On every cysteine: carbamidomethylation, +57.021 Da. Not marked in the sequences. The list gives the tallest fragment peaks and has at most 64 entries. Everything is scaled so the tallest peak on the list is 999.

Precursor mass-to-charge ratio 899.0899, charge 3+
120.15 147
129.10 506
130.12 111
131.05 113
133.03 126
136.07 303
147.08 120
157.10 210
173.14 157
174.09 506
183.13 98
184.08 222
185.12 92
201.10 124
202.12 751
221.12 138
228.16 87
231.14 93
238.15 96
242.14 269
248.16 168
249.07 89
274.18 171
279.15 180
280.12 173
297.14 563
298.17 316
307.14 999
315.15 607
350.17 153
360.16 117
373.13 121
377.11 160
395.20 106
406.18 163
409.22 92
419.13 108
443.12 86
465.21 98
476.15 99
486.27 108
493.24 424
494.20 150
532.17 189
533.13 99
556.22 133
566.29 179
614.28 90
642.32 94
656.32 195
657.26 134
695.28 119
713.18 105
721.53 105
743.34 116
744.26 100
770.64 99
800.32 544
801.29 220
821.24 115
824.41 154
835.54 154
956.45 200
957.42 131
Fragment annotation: {"147.08": "y1 +K", "307.14": "y2 +C", "406.18": "y3 +V", "493.24": "y4 +S", "656.32": "y5 +Y", "743.34": "y6 +S", "800.32": "y7 +G", "956.45": "y9 +GV", "721.53": "y13²⁺", "835.54": "y15²⁺ +EV", "202.12": "b2 +NS", "315.15": "b3 +I", "443.12": "b4 +Q", "129.10": "y1-H2O", "184.08": "b2-H2O", "297.14": "b3-H2O", "174.09": "a2", "120.15": "immonium F", "136.07": "immonium Y", "494.20": "y4 isotope", "801.29": "y7 isotope", "957.42": "y9 isotope"}
Possible peptides:
- NSIQFTDGYEVKEDIGVGSYSVCK - secure, 99%
Modified residues: only the fixed ones
Elemental formula: C117H179N29O42S
Error: -0.2 ppm
Intensity explained: 56%
Cleavages seen: 13 of 23
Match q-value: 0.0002
Residues whose order the peaks leave open: N1-S2, F5-Y9, E10-V11, K12-I15, G16-V17

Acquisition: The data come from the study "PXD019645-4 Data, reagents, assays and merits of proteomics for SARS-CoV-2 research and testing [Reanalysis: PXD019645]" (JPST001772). Proteolysis: trypsin. Data were collected on Orbitrap Fusion Lumos. Fragment masses are of low resolution, good to about 0.5 m/z.